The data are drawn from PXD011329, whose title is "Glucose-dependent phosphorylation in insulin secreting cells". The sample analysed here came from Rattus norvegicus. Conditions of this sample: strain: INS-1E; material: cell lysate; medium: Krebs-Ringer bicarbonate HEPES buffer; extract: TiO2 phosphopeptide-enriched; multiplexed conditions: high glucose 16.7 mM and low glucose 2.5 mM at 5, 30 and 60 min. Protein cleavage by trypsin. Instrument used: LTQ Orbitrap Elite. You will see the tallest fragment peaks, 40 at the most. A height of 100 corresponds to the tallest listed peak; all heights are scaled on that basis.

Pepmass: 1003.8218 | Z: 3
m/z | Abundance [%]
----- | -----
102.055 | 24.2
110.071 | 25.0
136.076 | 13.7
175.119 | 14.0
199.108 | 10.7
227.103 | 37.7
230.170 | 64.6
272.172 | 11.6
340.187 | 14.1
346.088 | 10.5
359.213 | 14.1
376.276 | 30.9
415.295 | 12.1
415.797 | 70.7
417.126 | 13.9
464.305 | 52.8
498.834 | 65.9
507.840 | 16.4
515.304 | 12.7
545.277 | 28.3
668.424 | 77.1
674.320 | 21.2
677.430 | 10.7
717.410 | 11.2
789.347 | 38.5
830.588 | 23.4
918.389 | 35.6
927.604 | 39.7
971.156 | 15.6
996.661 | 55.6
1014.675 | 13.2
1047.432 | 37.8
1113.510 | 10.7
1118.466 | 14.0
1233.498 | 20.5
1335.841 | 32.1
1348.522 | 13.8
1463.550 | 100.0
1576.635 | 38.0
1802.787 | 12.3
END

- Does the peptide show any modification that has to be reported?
  Yes, the peptide carries a TMT 6/10/11-plex tag on the N-terminus, phosphorylation on S17, a TMT 6/10/11-plex tag on K19 and a TMT 6/10/11-plex tag on K20.

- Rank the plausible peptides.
  #1 (+229.16)-EADEDEEADDDIPELPS(+79.97)PK(+229.16)K(+229.16) (confidence 0.99)

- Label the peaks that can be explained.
  102.06 = imm. E, 199.11 = internal PE-CO, 227.10 = internal PE, 230.17 = whole tag, 340.19 = internal IPE, 346.09 = internal DDD, 359.21 = b1, 376.28 = y1, 415.80 = y3(2+), 417.13 = internal ADDD, 498.83 = y5-H3PO4(2+), 545.28 = b3, 668.42 = y8-H3PO4(2+), 674.32 = b4, 717.41 = y8(2+), 789.35 = b5, 830.59 = y3, 918.39 = b6, 971.16 = precursor-H3PO4(3+), 996.66 = y5-H3PO4, 1047.43 = b7, 1118.47 = b8, 1233.50 = b9, 1335.84 = y8-H3PO4, 1348.52 = b10, 1463.55 = b11, 1576.64 = b12